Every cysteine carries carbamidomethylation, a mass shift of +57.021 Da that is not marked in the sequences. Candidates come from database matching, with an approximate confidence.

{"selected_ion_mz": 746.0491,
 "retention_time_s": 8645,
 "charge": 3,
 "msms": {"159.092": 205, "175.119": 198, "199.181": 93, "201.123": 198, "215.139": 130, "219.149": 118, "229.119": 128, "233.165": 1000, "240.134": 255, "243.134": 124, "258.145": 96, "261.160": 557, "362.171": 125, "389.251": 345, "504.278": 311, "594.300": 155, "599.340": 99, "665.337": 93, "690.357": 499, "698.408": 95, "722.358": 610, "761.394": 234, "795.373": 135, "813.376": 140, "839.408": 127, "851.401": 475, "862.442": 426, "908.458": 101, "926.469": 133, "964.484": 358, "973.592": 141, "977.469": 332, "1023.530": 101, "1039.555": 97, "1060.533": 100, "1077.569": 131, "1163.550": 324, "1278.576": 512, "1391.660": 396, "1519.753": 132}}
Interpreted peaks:
159.092 Imm-W
175.119 y_1
201.123 internal-DI-CO
215.139 internal-LT
229.119 internal-DI
233.165 a_2
240.134 internal-EK-H2O
243.134 internal-IE
258.145 internal-EK
261.160 b_2
362.171 internal-FVD
389.251 y_3
504.278 y_4
690.357 y_5
761.394 y_6
862.442 y_7
977.469 y_8
1163.550 y_9
1278.576 y_10
1391.660 y_11
1519.753 y_12
Putative peptide: IFVDIEKLDWDTAWDLTR (99%)
Calculated monoisotopic mass: 2235.1212 Da; Bond coverage: 12 of 17; Order not fixed by the main ion series: I1-F2, V3-E6, L16-T17

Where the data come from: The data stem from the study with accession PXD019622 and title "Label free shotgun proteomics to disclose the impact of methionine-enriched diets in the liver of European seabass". The sample material stems from Dicentrarchus labrax. The proteins had been digested by trypsin. Instrument: Q Exactive.